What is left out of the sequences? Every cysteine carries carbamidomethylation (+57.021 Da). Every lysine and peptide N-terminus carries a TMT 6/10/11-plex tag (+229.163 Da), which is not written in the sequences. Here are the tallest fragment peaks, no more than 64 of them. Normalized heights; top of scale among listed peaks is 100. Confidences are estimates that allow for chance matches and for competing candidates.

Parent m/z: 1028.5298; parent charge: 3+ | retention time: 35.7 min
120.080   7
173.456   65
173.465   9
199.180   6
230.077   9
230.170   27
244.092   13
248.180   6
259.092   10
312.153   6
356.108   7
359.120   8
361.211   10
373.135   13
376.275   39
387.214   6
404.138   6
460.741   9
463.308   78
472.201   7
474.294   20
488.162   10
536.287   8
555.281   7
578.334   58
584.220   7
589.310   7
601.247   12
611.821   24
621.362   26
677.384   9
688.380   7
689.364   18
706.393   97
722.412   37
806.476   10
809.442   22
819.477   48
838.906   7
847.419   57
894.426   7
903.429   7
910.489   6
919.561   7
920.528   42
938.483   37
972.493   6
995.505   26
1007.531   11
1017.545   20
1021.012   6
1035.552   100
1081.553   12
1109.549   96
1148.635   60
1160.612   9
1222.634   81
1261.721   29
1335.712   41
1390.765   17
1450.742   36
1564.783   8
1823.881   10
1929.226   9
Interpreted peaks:
120.080,Imm-F
230.077,DN internal
230.170,tag ion
244.092,NE internal
259.092,EE internal
359.120,DNE internal
361.211,b1
373.135,NEE internal
376.275,y1
463.308,y2
472.201,LDNE internal
474.294,b2
488.162,DNEE internal
578.334,y3
621.362,b3
688.380,y4-H2O
689.364,y4-NH3
706.393,y4
722.412,b4
809.442,b5
819.477,y5
910.489,a6
920.528,y6
938.483,b6
995.505,b7
1017.545,y7-H2O
1035.552,y7
1081.553,a8
1109.549,b8
1148.635,y8
1222.634,b9
1261.721,y9
1335.712,b10
1390.765,y10
1450.742,b11
1564.783,b12
Best hit: MLFTSEGNILDNEELIDTLQDSK - good
Molecular formula: C128[13C]8H221N29[15N]2O47S
Theoretical neutral mass: 3082.5786 Da
Protein: Dynein axonemal heavy chain 6 (DNAH6, Q9C0G6)
Protein's organism: Homo sapiens
Order not shown by the fragments: none

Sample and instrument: Material from Homo sapiens was analysed. Digestion enzyme: trypsin. Instrument and fragmentation method: Orbitrap Fusion, HCD.